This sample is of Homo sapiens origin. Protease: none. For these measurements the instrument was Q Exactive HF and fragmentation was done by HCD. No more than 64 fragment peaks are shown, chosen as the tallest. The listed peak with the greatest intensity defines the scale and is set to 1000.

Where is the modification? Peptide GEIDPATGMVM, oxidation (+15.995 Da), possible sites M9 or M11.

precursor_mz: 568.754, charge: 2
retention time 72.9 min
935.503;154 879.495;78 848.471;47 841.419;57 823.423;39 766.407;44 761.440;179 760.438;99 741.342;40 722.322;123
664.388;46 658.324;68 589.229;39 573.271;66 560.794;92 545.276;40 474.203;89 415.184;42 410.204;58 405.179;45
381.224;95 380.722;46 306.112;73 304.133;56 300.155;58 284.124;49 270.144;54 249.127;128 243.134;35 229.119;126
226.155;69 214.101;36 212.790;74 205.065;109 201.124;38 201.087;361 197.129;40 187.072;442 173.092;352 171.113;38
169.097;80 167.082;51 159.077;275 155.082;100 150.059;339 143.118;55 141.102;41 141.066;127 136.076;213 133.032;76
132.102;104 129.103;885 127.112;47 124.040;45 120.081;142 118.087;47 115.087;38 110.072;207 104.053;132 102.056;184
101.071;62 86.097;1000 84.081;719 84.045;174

Position of the modification: M9. Written out: GEIDPATGM(ox)VM. The site that agrees with y1 at 150.059 and y2 at 249.127 is M9 and not M11.

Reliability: 0.99
Fragment annotation:
  84.05 immonium E-H2O
  86.10 immonium L/I
  102.06 immonium E
  104.05 immonium M
  150.06 y1
  159.08 a2
  187.07 b2
  249.13 y2
  270.14 internal PAT
  284.12 internal DPA
  300.16 b3
  304.13 internal GM(ox)V
  306.11 internal TGM(ox)
  405.18 internal TGM(ox)V
  415.18 b4
  474.20 internal PATGM(ox)
  573.27 internal PATGM(ox)V
  658.32 y7-CH4SO
  722.32 y7
  741.34 b8